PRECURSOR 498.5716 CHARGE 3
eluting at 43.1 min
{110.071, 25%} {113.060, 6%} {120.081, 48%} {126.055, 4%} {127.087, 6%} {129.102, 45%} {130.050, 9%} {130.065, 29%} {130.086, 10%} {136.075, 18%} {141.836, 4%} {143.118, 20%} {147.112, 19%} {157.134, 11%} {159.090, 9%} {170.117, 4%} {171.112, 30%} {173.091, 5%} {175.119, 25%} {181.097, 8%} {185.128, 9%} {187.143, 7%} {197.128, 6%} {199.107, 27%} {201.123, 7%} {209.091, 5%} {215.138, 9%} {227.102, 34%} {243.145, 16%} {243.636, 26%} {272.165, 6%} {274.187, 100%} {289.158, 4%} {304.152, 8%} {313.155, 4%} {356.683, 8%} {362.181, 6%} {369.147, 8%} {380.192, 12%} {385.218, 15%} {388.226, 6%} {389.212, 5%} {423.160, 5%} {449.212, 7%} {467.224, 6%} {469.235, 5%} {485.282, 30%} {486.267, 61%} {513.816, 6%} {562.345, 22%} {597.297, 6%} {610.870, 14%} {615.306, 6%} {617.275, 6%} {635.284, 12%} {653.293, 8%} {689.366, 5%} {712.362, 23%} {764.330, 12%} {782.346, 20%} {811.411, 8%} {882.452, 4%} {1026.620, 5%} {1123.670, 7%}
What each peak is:
175.12 → y1
274.19 → y2
389.21 → y3
486.27 → y4
243.64 → y4++
615.31 → y5
712.36 → y6
356.68 → y6++
380.19 → b3
467.22 → b4
782.35 → b6
469.24 → y4-NH3
597.30 → y5-H2O
362.18 → b3-H2O
449.21 → b4-H2O
764.33 → b6-H2O
215.14 → a2
199.11 → internal EP-CO
209.09 → internal EP-H2O
227.10 → internal EP
110.07 → immonium H
159.09 → immonium W
Peptide matches:
1) ELHSWEPEPDVR, 99%
Modified residues: none; Intensity explained: 47%; Backbone bonds with an ion: 8 of 11; Precursor neutral mass: 1492.693 Da

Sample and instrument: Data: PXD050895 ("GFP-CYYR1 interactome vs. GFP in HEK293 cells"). The sample was obtained from Homo sapiens. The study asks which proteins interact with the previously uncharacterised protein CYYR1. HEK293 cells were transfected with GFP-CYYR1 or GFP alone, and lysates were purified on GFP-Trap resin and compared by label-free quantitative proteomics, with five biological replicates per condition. Conditions of this sample: strain: HEK293; material: cell lysate; extract: GFP-Trap affinity pull-down. The digest was prepared with trypsin. Instrument: Q Exactive HF-X; fragmentation: HCD.